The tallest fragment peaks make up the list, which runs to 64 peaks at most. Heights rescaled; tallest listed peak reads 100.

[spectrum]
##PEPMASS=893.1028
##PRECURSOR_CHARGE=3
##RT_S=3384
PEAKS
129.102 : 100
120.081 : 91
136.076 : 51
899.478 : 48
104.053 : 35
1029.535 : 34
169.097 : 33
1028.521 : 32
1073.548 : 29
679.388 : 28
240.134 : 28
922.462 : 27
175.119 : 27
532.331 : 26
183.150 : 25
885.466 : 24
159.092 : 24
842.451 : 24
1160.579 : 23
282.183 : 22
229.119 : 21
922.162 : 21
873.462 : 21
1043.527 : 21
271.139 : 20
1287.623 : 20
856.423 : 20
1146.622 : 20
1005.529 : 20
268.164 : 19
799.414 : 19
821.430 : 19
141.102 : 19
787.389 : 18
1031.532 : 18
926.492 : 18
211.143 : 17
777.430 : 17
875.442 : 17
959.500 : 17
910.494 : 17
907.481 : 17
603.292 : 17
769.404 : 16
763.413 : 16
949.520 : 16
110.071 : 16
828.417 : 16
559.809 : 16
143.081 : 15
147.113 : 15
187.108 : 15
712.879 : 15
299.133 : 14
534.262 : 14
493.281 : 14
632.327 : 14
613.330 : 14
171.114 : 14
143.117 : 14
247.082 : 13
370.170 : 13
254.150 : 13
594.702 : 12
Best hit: VSPGVFLMSGLGNMGAMEGYFPLFR
Match probability: 90%
Formula: C123H185N29O32S3
Mass error: -1.4 ppm
Bonds covered: 8 of 24
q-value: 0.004
Measured neutral mass: 2676.287 Da
Residues the ladder does not order: V1-S2, P3-M14, G15-M17, P22-F24
Assignments:
y1: 175.119
y4: 532.331
y5: 679.388
y6: 842.451
y7: 899.478
y8: 1028.521
y11: 1287.623
b2: 187.108
b2-18: 169.097
int. PGV: 254.150
imm(M): 104.053
imm(F): 120.081
imm(Y): 136.076

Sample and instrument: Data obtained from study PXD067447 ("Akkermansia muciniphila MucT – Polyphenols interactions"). Sample origin: Akkermansia muciniphila ATCC BAA-835. Sample conditions: strain: MucT (ATCC BAA-835); material: cells; medium: basal medium; treatment: vehicle control; time: 12 h. Digestion enzyme: trypsin. Measured on Orbitrap Exploris 480 (HCD).